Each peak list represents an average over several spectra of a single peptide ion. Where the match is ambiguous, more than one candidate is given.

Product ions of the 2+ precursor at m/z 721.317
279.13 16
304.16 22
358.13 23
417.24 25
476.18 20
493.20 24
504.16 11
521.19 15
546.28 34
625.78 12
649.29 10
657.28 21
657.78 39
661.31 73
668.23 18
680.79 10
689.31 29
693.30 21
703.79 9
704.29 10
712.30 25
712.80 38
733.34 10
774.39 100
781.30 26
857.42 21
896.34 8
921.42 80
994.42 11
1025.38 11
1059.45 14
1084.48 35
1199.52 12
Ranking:
* GANDYM[+15.9949]LDEIER (99%)
Modified residues: oxidation on M6
Molecular formula: C59H92N16O24S
Intensity explained: 78%
Cleavages seen: 9 of 11
Stretches of unproven order: G1-A2, E11-R12
Peaks accounted for: y6+ = 774.39 | y7+ = 921.42 | y5+ = 661.31 | precursor-NH3++ = 712.80 | y8+ = 1084.48 | y4+ = 546.28 | precursor-CH4SO++ = 689.31 | b7+ = 781.30 | y3+ = 417.24 | precursor-H2O++ = 712.30 | a5+ = 493.20 | b4+ = 358.13 | y2+ = 304.16 | y7-CH4SO+ = 857.42 | y10++ = 657.28 | b6+ = 668.23 | b5+ = 521.19 | y9+ = 1199.52 | b9+ = 1025.38 | b5-NH3+ = 504.16 | b8+ = 896.34

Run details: The sample material stems from Zea mays. Fragmentation used: CID.